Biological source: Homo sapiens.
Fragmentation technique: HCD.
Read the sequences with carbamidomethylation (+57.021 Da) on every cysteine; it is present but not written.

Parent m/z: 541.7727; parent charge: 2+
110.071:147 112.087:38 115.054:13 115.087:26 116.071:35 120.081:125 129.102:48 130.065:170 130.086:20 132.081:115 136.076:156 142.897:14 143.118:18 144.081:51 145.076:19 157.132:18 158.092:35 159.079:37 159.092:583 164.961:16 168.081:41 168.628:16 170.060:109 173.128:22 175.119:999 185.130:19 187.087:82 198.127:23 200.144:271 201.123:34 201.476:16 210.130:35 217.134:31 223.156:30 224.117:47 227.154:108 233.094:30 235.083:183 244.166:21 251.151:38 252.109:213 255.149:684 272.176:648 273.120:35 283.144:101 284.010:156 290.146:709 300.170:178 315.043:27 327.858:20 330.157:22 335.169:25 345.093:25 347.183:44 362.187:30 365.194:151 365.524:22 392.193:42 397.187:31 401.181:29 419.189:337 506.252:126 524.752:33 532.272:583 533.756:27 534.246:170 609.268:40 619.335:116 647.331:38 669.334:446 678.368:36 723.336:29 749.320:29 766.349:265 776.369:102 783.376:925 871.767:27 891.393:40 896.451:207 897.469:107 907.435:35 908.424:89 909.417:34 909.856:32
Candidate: WLNHLEDR
Conf.: 99%
Also possible: none
Precursor error: +0.3 ppm; Protein match: Protein Smaug homolog 1 (SAMD4A, Q9UPU9); Protein's organism: Homo sapiens; Order taken from the database: none
Interpreted peaks: 175.12 y1, 290.15 y2, 419.19 y3, 532.27 y4, 669.33 y5, 335.17 y5^2, 783.38 y6, 392.19 y6^2, 896.45 y7, 300.17 b2, 908.42 b7, 158.09 y1-17, 273.12 y2-17, 401.18 y3-18, 766.35 y6-17, 397.19 b3-17, 534.25 b4-17, 647.33 b5-17, 776.37 b6-17, 891.39 b7-17, 272.18 a2, 223.16 internal-HL-28, 224.12 internal-NH-28, 251.15 internal-HL, 252.11 internal-NH, 365.19 internal-LNH, 110.07 imm H, 112.09 imm R-17, 159.09 imm W